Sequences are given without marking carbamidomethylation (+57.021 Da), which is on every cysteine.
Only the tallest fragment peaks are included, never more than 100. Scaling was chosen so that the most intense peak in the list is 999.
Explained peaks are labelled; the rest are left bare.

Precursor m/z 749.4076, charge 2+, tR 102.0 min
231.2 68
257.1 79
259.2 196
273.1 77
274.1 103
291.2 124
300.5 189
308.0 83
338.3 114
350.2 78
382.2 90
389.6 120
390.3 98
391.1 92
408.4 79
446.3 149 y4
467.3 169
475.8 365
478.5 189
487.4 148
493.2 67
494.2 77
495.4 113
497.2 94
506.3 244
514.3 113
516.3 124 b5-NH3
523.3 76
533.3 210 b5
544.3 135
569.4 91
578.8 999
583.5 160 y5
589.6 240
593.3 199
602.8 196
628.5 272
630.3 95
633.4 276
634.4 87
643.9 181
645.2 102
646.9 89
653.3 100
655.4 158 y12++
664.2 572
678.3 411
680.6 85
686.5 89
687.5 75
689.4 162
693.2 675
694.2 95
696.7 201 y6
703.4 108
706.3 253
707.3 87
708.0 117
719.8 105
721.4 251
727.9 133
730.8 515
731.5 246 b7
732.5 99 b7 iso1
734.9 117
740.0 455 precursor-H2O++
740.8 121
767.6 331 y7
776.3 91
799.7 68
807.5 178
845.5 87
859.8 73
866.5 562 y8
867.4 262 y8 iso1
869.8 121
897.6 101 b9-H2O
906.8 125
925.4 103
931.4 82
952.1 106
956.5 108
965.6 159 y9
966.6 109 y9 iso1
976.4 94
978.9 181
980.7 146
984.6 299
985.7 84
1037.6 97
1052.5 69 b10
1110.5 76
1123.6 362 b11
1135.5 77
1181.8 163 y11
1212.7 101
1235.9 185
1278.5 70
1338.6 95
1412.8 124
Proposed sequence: STQDTVVALHALSR
Match probability: 0.99
PTMs: none
Molecular formula: C63H108N20O22
Precursor error: +4.0 ppm
Matched intensity: 23%
Protein: Alpha-2-macroglobulin (A2M, Q7SIH1)
Position in protein: 1287-1300
Species: Bos taurus
Observed mass: 1496.801 Da
Specificity: one end was not made by the enzyme
Residues whose order the peaks leave open: S1-T2, D4-T5, L12-R14

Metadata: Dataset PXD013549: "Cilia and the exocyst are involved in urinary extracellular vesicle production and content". Material from Canis lupus familiaris was analysed. Proteolytic enzyme: trypsin. What were the spectra measured on? LTQ Orbitrap Elite. Fragments were measured at unit resolution, so match them within 0.5 m/z.